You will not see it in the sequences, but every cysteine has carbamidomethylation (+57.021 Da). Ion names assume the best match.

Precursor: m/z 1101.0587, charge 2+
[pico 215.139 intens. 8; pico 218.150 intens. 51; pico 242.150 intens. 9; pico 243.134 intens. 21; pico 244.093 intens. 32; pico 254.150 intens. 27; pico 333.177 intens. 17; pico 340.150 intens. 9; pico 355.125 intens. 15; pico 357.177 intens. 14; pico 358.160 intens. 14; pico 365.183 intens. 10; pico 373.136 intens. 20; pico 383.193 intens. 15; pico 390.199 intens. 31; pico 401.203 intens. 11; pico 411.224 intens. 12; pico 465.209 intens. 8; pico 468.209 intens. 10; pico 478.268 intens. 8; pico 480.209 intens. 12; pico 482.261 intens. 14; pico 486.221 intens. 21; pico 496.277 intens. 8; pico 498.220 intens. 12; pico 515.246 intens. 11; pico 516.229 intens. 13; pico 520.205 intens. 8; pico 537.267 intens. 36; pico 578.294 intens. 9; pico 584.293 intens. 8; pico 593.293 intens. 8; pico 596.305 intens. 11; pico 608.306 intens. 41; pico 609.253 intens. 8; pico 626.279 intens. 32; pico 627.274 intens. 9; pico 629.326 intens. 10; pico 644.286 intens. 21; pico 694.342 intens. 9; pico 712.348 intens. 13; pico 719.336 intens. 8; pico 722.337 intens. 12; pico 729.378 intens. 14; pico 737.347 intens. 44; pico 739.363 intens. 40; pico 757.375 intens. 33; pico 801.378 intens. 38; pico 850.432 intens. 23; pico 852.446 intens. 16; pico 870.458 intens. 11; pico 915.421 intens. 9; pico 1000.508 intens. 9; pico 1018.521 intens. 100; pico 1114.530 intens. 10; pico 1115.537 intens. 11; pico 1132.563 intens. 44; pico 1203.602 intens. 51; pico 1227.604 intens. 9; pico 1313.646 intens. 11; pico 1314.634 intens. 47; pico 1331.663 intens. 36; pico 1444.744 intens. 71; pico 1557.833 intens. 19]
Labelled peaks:
mz,ion
1018.521,y10
1444.744,y14
218.150,y2
1203.602,y12
1314.634,y13-NH3
737.347,y7
1132.563,y11
608.306,y6
739.363,b7-H2O
1331.663,y13
537.267,y5
757.375,b7
626.279,b6-H2O
244.093,internal-DQ
390.199,y4
254.150,b3-H2O
850.432,y8
486.221,internal-LEDQ
644.286,b6
243.134,internal-LE
373.136,internal-EDQ
1557.833,y15
333.177,y3
852.446,b8-H2O
383.193,b4-H2O
355.125,internal-EDQ-H2O
358.160,internal-LED
729.378,a7
357.177,internal-DQI
482.261,internal-PALEA
516.229,b5
498.220,b5-H2O
411.224,internal-PALE
1115.537,y11-NH3
1313.646,y13-H2O
870.458,b8
401.203,b4
629.326,internal-PALEAF
242.150,internal-QI
340.150,internal-LED-H2O
1000.508,y10-H2O
593.293,y12-H2O++
719.336,y7-H2O
215.139,internal-TL
Best match: GTLEDQIIQANPALEAFGN(deam)AK
Reliability: secure
Modifications: deamidation on N19 | Chemical formula: C96H153N25O34 | Monoisotopic mass: 2200.1012 Da | Matched intensity: 83% | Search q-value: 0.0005 | Observed mass: 2200.103 Da | Residues the ladder does not order: G1-E4, P12-A13, A20-K21

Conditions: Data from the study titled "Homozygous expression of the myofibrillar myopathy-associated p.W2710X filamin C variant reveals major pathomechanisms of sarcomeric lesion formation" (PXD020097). Sample from Mus musculus. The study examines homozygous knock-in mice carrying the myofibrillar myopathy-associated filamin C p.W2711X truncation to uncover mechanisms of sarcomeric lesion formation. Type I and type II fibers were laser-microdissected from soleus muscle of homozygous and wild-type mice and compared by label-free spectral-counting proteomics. Conditions of this sample: material: soleus muscle fiber sarcoplasm, laser-microdissected; extract: tryptic digest. Digested with trypsin. The instrument used was Q Exactive.